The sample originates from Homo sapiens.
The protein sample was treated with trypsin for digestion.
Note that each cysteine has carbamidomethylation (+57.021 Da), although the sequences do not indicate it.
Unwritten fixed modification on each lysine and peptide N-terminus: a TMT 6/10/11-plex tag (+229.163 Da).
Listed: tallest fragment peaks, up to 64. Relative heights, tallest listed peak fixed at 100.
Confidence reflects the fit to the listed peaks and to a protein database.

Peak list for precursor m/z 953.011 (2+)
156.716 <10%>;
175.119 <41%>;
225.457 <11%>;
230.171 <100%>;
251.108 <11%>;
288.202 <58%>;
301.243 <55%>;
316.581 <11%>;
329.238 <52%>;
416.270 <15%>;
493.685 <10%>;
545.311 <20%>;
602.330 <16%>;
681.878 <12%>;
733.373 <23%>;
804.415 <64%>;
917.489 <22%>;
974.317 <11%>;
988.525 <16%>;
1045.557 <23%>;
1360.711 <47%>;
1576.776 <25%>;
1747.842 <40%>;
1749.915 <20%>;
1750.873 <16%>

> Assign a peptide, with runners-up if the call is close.
1. VSEGMALQLGCLELR (prob. 99%)

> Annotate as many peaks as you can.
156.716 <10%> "?";
175.119 <41%> "y1";
225.457 <11%> "?";
230.171 <100%> "tag ion";
251.108 <11%> "?";
288.202 <58%> "y2";
301.243 <55%> "a1";
316.581 <11%> "?";
329.238 <52%> "b1";
416.270 <15%> "b2";
493.685 <10%> "?";
545.311 <20%> "b3";
602.330 <16%> "b4";
681.878 <12%> "?";
733.373 <23%> "b5";
804.415 <64%> "b6";
917.489 <22%> "b7";
974.317 <11%> "?";
988.525 <16%> "y8";
1045.557 <23%> "b8";
1360.711 <47%> "y12";
1576.776 <25%> "y14";
1747.842 <40%> "?";
1749.915 <20%> "?";
1750.873 <16%> "?"

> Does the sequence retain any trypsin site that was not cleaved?
None were missed.